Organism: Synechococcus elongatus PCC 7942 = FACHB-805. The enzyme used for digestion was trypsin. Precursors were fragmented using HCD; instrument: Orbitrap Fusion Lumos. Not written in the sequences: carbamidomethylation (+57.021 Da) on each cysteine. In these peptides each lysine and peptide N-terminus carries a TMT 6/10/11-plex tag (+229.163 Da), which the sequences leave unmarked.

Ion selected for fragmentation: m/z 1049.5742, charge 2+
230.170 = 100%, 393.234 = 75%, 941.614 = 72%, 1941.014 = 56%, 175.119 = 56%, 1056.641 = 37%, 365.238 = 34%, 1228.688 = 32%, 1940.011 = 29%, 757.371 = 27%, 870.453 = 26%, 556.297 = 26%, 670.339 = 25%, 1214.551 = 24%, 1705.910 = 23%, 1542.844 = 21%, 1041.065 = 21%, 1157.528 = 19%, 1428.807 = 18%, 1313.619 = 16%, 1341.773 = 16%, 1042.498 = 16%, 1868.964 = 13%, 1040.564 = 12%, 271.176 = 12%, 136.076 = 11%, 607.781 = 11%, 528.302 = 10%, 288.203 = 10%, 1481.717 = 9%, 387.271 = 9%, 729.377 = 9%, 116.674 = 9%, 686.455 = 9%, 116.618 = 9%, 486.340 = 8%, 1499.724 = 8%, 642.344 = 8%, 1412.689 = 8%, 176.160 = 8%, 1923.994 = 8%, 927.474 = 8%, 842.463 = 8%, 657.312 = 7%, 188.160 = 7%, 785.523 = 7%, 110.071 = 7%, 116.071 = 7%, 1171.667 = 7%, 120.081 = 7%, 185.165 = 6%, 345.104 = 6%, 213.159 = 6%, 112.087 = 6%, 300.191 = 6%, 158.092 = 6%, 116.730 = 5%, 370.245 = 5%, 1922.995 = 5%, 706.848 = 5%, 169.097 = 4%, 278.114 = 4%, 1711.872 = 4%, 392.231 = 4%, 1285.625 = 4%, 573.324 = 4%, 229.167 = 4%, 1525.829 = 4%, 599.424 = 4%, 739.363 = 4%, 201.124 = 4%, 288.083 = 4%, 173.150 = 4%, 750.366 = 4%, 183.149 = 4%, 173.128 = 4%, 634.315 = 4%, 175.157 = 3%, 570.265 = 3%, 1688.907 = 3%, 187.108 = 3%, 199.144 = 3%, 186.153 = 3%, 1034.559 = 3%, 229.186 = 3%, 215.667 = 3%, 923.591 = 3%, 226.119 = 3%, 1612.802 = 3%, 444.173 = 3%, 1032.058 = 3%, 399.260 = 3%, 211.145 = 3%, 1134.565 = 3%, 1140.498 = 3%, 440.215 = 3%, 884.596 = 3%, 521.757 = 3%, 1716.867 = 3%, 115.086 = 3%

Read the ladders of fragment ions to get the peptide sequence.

From precursor m/z 1049.5742 and charge 2+, the neutral mass comes to 2097.134 Da.

y ions in order from the C-terminus, measured from water plus a proton (19.018):
y1 175.119: +156.101 = R
y2 288.203: +113.084 = L/I
y3 387.271: +99.068 = V
y4 486.340: +99.069 = V
y5 599.424: +113.084 = L/I
y6 686.455: +87.031 = S
y7 785.523: +99.068 = V
y8 884.596: +99.073 = V
y9 941.614: +57.018 = G
y10 1056.641: +115.027 = D
y11 1171.667: +115.026 = D
y12 1228.688: +57.021 = G
y13 1341.773: +113.085 = L/I
y14 1428.807: +87.034 = S
y15 1542.844: +114.037 = N
y16 1705.910: +163.066 = Y
Last y ion to whole peptide (MH+): 392.23 = Y with the terminal +229.16

Stepping through the b ions from the N-terminus, beginning from a proton (1.007):
b1 393.234: +392.227 = Y with the terminal +229.16
b2 556.297: +163.063 = Y
b3 670.339: +114.042 = N
b4 757.371: +87.032 = S
b5 870.453: +113.082 = L/I
b6 927.474: +57.021 = G
b7 1042.498: +115.024 = D
b8 1157.528: +115.030 = D
b9 1214.551: +57.023 = G
b10 1313.619: +99.068 = V
b11 1412.689: +99.070 = V
b12 1499.724: +87.035 = S
b13 1612.802: +113.078 = L/I
b14 1711.872: +99.070 = V
Step from the final b ion to the whole peptide (MH+ - H2O): 368.26 = a gap that this step does not resolve

Match = YYNSLGDDGVVSIVVLR, mass (calc.) = 2097.131 Da. The ladders do not distinguish L from I.

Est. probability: 0.99
Assigned peaks: 112.09: imm(R-NH3), 136.08: imm(Y), 158.09: y1-NH3, 169.10: internal VS-H2O, 173.13: internal SL-CO, 175.12: y1, 185.17: internal IV-CO, 187.11: internal VS, 199.14: internal VV, 201.12: internal SL, 213.16: internal IV, 230.17: whole tag, 271.18: y2-NH3, 278.11: internal YN, 288.08: internal GDD, 288.20: y2, 300.19: internal VSI, 345.10: internal GDDG, 365.24: a1, 370.25: y3-NH3, 387.27: y3, 393.23: b1, 399.26: internal VVSI, 486.34: y4, 528.30: a2, 556.30: b2, 599.42: y5, 642.34: a3, 670.34: b3, 686.46: y6, 729.38: a4, 739.36: b4-H2O, 757.37: b4, 785.52: y7, 842.46: a5, 870.45: b5, 884.60: y8, 927.47: b6, 941.61: y9, 1040.56: p-H2O(2+), 1041.07: p-NH3(2+), 1042.50: b7, 1056.64: y10, 1140.50: b8-NH3, 1157.53: b8, 1171.67: y11, 1214.55: b9, 1228.69: y12, 1285.63: a10, 1313.62: b10, 1341.77: y13, 1412.69: b11, 1428.81: y14, 1481.72: b12-H2O, 1499.72: b12, 1525.83: y15-NH3, 1542.84: y15, 1612.80: b13, 1705.91: y16, 1711.87: b14